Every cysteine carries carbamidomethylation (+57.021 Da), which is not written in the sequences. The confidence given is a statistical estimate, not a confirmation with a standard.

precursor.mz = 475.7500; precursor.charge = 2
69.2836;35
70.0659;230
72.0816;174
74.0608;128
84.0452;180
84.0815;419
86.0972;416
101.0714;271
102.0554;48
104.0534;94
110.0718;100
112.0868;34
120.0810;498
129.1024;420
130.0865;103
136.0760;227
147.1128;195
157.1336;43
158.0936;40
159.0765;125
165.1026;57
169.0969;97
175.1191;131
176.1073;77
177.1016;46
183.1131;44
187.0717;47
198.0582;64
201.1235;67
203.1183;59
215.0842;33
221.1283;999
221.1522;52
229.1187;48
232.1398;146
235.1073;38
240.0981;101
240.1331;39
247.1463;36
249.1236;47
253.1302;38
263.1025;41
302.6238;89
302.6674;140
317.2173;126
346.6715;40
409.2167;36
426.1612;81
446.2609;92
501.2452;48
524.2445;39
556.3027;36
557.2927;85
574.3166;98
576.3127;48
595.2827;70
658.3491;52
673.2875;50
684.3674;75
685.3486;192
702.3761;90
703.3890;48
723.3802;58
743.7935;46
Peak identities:
147.1128: y1 +K
317.2173: y3 +GL
446.2609: y4 +E
574.3166: y5 +Q
702.3761: y6 +Q
249.1236: b2 +TF
129.1024: y1-H2O
130.0865: y1-NH3
556.3027: y5-H2O
557.2927: y5-NH3
684.3674: y6-H2O
685.3486: y6-NH3
673.2875: b6-H2O
74.0608: a1
221.1283: a2
159.0765: int. EG-CO
187.0717: int. EG
84.0452: imm E-H2O
84.0815: imm K-NH3
86.0972: imm L/I
101.0714: imm Q
102.0554: imm E
120.0810: imm F
Candidate sequences: {"TFQQEGLK": "high, 99%"}
Formula: C42H67N11O14
Calculated mass: 949.4869 Da
Explained intensity: 61%
Bonds covered: 5 of 7
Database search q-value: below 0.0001
From protein: Mitochondrial glutamate carrier 2 (EmuJ_000096300, A0A087VYD7)
Position in protein: 259-266
Species: Echinococcus multilocularis
Measured neutral mass: 949.485 Da
Stretches of unproven order: T1-F2, G6-L7

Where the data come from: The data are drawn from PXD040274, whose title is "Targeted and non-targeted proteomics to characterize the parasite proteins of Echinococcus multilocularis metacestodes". The sample was sourced from Echinococcus multilocularis. Sample conditions: material: metacestode vesicle tissue; method: nanoLC C18, Q Exactive, data-dependent label-free. The protein sample was treated with trypsin for digestion. Acquired with HCD fragmentation.